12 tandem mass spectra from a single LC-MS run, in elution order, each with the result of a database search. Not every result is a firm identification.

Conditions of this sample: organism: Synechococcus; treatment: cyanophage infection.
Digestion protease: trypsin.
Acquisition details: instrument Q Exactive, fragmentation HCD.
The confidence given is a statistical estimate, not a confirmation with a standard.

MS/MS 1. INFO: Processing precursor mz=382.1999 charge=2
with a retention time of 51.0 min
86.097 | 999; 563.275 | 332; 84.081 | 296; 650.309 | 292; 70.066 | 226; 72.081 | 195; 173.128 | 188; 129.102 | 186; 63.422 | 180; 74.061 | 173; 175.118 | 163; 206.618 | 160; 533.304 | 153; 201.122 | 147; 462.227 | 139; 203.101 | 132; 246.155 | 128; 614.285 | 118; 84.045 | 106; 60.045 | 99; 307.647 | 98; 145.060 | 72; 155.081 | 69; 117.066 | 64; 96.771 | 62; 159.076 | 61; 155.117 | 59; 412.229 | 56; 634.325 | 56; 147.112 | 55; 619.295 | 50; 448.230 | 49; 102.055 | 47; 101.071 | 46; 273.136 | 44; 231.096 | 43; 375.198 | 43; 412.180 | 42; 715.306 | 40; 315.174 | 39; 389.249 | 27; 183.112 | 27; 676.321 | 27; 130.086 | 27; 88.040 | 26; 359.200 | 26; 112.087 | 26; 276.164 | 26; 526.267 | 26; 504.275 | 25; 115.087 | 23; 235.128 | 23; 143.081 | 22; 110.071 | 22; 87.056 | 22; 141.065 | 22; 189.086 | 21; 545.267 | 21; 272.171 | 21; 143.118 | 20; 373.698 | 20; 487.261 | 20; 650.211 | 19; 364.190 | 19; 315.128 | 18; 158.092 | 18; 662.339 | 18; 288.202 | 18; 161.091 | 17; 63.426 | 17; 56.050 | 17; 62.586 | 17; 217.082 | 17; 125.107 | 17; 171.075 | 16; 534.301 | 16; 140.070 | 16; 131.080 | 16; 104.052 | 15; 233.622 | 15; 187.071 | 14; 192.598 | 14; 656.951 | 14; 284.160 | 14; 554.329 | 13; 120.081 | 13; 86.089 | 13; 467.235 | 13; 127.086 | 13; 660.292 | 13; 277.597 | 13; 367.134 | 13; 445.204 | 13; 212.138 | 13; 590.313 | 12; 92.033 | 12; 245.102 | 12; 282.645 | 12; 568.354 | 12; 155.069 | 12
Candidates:
1. LSTSEAR, 0.95
Mods: none
Explained intensity: 46%
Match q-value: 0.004
Annotated peaks:
ion	m/z
imm(S)	60.045
imm(T)	74.061
imm(E-H2O)	84.045
imm(L/I)	86.097
imm(E)	102.055
imm(R-NH3)	112.087
y1-NH3	158.092
a2	173.128
y1	175.118
b2-H2O	183.112
b2	201.122
y2	246.155
y5-H2O++	273.136
b3-H2O	284.160
y3	375.198
y4-NH3	445.204
y4	462.227
y5-H2O	545.267
y5	563.275
y6	650.309

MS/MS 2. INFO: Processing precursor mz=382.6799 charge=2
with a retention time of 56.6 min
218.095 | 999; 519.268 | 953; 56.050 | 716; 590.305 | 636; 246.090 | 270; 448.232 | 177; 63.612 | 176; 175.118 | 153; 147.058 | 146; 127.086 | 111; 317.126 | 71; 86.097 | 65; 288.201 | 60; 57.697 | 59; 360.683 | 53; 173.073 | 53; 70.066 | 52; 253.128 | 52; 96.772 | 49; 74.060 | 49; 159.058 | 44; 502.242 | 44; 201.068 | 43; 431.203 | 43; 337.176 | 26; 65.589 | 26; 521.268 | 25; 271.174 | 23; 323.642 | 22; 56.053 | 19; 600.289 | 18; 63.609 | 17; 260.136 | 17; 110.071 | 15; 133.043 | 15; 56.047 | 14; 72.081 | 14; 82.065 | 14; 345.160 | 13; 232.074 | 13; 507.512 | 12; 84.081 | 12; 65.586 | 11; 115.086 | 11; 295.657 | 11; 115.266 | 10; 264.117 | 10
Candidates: no peptide assigned

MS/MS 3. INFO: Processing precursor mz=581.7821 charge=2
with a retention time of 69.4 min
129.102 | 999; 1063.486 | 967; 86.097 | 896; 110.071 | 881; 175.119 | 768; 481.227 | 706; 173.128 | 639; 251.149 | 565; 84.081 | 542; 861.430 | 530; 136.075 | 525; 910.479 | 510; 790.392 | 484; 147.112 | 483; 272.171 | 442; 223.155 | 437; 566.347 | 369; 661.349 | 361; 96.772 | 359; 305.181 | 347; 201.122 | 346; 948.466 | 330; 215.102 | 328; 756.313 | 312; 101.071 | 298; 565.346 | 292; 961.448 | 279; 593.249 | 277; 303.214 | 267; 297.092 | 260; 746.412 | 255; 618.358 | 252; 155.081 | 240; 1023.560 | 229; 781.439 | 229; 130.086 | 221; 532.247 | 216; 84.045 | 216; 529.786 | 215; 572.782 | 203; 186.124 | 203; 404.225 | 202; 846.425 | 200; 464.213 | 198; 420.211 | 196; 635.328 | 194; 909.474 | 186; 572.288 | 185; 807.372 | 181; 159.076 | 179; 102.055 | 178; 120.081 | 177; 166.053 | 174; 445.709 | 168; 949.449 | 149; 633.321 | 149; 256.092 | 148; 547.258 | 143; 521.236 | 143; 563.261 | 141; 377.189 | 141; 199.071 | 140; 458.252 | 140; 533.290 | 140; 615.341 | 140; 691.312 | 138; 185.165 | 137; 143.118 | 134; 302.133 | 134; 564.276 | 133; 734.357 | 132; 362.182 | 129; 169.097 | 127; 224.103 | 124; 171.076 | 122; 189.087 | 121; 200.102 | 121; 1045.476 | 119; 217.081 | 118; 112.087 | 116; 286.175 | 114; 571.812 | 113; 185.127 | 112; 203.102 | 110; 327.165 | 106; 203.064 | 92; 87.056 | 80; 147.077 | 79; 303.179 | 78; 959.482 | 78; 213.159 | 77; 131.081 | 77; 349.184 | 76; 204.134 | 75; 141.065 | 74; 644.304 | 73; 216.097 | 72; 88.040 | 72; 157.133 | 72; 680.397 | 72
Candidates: not identified

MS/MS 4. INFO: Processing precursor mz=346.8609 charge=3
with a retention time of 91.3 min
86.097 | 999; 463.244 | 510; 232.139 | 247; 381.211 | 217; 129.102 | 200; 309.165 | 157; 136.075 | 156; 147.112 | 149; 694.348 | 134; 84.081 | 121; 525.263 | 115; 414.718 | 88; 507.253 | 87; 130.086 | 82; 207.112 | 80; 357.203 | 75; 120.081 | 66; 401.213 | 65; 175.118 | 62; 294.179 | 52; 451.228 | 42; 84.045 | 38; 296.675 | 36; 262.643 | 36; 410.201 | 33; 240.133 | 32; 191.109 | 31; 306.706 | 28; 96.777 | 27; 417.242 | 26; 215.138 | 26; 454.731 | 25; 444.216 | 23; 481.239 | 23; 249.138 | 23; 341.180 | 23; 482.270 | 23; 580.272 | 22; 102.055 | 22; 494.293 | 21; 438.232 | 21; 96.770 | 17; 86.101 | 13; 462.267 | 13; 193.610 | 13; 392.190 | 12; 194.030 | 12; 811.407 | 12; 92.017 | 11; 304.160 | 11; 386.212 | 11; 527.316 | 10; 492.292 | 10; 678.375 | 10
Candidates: unidentified

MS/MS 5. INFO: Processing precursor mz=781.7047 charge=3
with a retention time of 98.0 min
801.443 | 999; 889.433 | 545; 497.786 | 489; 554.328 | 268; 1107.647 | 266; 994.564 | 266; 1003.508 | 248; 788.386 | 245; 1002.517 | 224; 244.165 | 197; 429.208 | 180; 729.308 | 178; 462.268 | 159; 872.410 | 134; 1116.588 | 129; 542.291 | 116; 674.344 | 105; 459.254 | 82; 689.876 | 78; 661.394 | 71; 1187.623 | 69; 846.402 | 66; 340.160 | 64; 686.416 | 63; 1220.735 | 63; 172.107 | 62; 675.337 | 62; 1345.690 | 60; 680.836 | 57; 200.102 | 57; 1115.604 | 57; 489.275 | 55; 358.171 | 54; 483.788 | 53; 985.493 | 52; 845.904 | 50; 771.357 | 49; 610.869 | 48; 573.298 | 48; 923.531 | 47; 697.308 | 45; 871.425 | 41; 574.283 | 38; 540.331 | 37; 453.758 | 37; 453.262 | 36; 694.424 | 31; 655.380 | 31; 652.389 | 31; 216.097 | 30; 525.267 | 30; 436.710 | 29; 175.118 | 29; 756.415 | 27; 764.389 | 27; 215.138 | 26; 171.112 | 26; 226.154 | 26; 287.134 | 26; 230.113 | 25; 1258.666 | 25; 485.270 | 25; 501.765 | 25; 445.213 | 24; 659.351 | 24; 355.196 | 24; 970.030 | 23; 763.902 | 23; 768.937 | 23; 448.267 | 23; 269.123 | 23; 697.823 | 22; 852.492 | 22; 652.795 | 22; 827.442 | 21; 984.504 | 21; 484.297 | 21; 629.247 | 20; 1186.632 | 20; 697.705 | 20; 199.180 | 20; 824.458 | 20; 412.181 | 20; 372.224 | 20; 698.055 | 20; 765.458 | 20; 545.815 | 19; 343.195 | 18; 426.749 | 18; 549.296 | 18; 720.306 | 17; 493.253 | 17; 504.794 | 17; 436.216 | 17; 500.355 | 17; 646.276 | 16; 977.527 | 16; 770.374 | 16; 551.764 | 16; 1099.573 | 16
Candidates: no confident match

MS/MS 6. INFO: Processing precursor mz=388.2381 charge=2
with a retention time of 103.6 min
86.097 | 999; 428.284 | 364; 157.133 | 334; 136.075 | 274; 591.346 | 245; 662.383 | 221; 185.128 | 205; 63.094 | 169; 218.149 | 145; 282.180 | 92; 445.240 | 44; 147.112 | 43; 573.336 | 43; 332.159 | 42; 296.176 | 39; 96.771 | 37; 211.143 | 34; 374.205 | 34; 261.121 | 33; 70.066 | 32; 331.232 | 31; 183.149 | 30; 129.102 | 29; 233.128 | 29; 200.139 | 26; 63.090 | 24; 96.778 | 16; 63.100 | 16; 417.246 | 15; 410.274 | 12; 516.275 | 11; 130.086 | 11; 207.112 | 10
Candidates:
1. LAYPIAK, 0.95
Mods: none
Explained intensity: 91%
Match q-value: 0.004
Annotated peaks:
ion	m/z
imm(P)	70.066
imm(L/I)	86.097
y1-H2O	129.102
y1-NH3	130.086
imm(Y)	136.075
y1	147.112
a2	157.133
internal PI-CO	183.149
b2	185.128
y2-H2O	200.139
internal PI	211.143
y2	218.149
internal YP-CO	233.128
internal YP	261.121
internal PIA	282.180
y5++	296.176
y3	331.232
internal AYP	332.159
internal YPI	374.205
y4-H2O	410.274
a4	417.246
y4	428.284
b4	445.240
y5	591.346
y6	662.383

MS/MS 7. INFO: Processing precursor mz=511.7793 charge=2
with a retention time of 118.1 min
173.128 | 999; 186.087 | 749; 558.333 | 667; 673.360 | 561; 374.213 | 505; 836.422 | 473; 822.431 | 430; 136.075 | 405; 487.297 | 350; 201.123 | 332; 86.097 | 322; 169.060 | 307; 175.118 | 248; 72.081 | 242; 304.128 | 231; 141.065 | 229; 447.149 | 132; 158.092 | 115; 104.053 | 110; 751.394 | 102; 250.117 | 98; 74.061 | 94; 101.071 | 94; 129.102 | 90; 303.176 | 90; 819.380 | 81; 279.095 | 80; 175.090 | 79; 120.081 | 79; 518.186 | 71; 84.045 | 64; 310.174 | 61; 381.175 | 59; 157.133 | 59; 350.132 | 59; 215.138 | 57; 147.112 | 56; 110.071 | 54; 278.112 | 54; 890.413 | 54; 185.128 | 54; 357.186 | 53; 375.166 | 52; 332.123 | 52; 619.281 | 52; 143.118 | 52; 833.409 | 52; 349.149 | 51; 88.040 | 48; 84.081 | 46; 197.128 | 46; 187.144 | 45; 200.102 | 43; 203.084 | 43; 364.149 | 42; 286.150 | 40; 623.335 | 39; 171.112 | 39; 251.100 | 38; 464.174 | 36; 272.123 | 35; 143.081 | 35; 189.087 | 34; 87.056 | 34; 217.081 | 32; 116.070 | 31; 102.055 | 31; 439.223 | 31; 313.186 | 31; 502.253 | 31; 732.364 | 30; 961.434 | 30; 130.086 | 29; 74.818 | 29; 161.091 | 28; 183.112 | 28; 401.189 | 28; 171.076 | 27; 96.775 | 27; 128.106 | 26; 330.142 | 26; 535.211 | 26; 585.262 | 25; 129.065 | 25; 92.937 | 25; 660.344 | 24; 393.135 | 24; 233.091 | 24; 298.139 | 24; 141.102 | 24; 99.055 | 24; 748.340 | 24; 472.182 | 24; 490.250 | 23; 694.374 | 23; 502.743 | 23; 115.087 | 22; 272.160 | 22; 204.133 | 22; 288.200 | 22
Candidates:
1. TVAGAIAEYK, 0.90
Mods: none
Explained intensity: 32%
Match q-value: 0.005
Annotated peaks:
ion	m/z
imm(V)	72.081
a1	74.061
imm(E-H2O)	84.045
imm(K-NH3)	84.081
imm(L/I)	86.097
imm(E)	102.055
y1-H2O	129.102
y1-NH3	130.086
imm(Y)	136.075
y1	147.112
a2	173.128
b2-H2O	183.112
internal AGA	200.102
b2	201.123
b3	272.160
y2	310.174
internal AGAI	313.186
internal AEY	364.149
y5	623.335
y6	694.374
y7	751.394
y8	822.431

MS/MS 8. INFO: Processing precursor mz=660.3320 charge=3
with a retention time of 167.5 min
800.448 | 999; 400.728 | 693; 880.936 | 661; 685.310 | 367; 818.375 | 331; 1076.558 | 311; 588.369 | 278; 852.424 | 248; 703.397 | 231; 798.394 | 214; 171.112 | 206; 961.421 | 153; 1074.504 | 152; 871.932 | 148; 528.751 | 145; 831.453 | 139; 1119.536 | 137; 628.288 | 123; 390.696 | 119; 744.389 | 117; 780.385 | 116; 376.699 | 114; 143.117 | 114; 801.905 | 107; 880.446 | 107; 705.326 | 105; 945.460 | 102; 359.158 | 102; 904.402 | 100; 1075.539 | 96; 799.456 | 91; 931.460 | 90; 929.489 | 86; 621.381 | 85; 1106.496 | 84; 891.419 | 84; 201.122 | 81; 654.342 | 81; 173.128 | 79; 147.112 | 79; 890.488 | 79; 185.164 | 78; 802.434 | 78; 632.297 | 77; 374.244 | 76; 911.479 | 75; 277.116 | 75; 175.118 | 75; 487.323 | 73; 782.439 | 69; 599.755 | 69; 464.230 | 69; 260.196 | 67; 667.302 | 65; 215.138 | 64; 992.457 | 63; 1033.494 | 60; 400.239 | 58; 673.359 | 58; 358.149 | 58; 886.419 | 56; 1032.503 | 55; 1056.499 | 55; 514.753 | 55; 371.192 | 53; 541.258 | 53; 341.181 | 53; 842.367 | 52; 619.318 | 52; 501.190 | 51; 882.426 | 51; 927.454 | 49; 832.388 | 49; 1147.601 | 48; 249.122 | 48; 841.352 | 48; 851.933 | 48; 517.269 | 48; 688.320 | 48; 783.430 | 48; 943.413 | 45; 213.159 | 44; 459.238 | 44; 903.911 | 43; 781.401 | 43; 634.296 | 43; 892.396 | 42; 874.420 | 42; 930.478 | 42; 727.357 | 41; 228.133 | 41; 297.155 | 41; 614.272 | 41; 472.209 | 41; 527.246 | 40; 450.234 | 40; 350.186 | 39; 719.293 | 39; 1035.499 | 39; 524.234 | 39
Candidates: no reliable match

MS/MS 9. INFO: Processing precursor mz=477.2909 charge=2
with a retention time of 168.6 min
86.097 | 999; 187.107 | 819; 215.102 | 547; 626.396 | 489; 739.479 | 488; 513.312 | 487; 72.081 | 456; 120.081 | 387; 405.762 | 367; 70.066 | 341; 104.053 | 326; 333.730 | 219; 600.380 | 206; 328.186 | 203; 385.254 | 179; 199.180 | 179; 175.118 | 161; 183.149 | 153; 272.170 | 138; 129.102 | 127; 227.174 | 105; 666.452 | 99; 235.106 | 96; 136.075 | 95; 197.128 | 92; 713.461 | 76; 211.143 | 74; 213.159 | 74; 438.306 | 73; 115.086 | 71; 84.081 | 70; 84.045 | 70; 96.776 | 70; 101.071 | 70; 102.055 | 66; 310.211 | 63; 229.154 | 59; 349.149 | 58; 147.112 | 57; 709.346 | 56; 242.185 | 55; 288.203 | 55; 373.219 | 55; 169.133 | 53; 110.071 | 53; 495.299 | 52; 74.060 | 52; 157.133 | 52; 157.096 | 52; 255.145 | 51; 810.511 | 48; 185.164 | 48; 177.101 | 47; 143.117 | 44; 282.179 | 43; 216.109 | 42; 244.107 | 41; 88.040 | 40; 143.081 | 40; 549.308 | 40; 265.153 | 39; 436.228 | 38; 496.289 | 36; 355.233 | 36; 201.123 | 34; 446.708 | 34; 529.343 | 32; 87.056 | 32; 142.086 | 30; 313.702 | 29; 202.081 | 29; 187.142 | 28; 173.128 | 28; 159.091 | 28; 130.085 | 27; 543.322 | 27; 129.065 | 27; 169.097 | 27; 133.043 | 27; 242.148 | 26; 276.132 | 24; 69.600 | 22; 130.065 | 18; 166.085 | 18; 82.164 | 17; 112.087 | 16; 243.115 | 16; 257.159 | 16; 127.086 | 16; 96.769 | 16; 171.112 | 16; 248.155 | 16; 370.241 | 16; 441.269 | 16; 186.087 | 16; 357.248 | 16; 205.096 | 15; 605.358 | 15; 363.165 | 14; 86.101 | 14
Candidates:
1. DVLLQLPR, 0.90
Mods: none
Explained intensity: 60%
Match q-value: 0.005
Annotated peaks:
ion	m/z
imm(P)	70.066
imm(V)	72.081
imm(Q-NH3)	84.045
imm(L/I)	86.097
a1	88.040
imm(Q)	101.071
imm(R-NH3)	112.087
y1	175.118
internal LP-CO	183.149
internal VL-CO	185.164
a2	187.107
internal LL-CO	199.180
internal LP	211.143
internal VL	213.159
b2	215.102
internal LL	227.174
internal LQ	242.148
y2-NH3	255.145
y4++	257.159
y2	272.170
y5++	313.702
b3	328.186
internal LLQ	355.233
y6++	370.241
y3	385.254
b4	441.269
y4-H2O	495.299
y4-NH3	496.289
y4	513.312
y5	626.396
y6	739.479

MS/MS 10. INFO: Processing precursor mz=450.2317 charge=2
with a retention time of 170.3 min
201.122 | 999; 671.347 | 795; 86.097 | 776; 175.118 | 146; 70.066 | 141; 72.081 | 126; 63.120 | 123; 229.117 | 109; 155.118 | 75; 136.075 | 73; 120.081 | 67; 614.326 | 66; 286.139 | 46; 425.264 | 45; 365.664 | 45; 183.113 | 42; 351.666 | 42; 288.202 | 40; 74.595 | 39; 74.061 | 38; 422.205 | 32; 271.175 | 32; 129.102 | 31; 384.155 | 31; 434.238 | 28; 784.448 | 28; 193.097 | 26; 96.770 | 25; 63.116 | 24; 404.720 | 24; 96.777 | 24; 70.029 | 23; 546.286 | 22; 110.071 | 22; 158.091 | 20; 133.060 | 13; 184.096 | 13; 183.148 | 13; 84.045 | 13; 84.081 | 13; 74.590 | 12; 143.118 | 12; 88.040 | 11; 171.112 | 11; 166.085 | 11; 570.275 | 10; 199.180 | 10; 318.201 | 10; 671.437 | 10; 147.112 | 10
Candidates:
1. DIGYYLR, 0.75
Annotated peaks:
ion	m/z
imm(L/I)	86.097
a1	88.040
imm(Y)	136.075
internal IG-CO	143.118
y1-NH3	158.091
internal IG	171.112
y1	175.118
a2	201.122
b2	229.117
y2-NH3	271.175
b3	286.139
y2	288.202
internal GYY	384.155
y3-NH3	434.238
y4	614.326
y5	671.347

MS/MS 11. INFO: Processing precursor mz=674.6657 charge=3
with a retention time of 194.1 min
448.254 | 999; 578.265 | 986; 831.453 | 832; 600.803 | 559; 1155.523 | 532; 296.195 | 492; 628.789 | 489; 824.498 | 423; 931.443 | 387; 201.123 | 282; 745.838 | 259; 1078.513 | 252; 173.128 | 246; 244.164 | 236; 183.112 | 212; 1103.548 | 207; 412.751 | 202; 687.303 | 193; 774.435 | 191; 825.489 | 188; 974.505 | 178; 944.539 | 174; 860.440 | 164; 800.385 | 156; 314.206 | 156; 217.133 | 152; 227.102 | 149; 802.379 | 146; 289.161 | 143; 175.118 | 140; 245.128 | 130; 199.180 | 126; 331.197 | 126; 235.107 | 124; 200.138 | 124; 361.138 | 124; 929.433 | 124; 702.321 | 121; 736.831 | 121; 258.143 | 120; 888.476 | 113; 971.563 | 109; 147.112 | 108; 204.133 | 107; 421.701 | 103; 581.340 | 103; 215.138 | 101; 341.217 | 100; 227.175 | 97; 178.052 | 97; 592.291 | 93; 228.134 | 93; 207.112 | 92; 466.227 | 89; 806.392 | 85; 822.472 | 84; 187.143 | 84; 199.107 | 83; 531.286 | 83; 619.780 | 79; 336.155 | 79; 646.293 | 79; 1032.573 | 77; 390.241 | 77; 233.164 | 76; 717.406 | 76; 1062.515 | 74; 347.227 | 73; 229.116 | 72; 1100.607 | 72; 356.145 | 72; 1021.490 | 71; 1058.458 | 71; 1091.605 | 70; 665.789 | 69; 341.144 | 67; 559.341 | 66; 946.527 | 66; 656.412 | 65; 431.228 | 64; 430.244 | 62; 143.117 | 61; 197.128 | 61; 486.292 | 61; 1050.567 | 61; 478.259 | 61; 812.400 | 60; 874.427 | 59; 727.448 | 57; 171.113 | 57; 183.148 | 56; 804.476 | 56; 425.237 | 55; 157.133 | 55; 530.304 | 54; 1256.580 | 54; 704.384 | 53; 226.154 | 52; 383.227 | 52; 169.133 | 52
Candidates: no confident match

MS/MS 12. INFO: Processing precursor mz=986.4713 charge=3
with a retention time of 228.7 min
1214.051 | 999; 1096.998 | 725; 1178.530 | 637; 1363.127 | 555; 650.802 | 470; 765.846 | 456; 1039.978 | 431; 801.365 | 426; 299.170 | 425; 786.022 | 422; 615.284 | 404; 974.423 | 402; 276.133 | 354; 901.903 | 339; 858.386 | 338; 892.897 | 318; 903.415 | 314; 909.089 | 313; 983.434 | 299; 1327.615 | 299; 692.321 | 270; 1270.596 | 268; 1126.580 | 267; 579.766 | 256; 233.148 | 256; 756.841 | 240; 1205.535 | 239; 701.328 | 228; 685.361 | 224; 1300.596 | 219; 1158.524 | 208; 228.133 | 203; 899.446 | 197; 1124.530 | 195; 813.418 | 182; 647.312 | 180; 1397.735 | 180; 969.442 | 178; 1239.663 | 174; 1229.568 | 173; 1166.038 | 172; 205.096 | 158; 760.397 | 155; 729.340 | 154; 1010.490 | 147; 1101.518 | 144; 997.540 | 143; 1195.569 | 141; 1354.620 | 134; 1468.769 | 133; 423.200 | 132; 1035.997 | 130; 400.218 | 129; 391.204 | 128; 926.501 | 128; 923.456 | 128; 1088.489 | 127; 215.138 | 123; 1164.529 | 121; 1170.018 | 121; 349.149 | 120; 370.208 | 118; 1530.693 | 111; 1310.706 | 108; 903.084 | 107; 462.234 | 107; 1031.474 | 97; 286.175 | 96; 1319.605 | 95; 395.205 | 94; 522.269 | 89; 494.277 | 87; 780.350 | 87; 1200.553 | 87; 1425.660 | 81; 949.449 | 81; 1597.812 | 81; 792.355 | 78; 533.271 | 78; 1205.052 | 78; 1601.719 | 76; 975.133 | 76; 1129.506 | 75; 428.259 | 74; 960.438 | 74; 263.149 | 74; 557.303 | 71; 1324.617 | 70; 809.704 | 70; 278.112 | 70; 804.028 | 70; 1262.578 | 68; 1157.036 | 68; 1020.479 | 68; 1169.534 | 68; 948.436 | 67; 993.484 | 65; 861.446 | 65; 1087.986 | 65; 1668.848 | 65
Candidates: not identified